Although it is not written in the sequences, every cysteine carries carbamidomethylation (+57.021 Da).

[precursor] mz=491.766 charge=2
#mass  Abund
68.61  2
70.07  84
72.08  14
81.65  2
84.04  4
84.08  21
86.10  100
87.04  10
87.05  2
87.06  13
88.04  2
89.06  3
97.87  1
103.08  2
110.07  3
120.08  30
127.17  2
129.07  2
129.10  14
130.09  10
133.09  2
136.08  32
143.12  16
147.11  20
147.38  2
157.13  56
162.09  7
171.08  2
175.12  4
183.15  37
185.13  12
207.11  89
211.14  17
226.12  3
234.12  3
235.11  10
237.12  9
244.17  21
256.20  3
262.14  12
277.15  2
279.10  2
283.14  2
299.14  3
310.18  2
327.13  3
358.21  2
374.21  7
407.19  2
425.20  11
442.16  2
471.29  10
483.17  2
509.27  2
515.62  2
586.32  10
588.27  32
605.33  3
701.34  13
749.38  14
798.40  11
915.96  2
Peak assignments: 86.10: L/I immonium | 70.07: P immonium | 157.13: a2 | 183.15: int(LP-CO) | 136.08: Y immonium | 588.27: y4 | 84.08: K-NH3 immonium | 147.11: y1 | 211.14: int(LP) | 129.10: y1-H2O | 701.34: y5 | 262.14: y2 | 185.13: b2 | 798.40: y6 | 425.20: y3 | 130.09: y1-NH3 | 374.21: int(PIY) | 299.14: int(YY-CO) | 327.13: int(YY) | 277.15: int(IY) | 279.10: int(YD) | 442.16: int(YYD) | 407.19: y3-H2O | 88.04: D immonium
Putative peptide: ALPIYYDK
Conf.: very high, 99%
PTMs: none; Chemical formula: C48H71N9O13; Theoretical neutral mass: 981.5171 Da; Matched intensity: 62%; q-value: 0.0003; Stretches of unproven order: A1-L2

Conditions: Recorded for this sample: organism: Helicobacter pylori. enzyme=trypsin.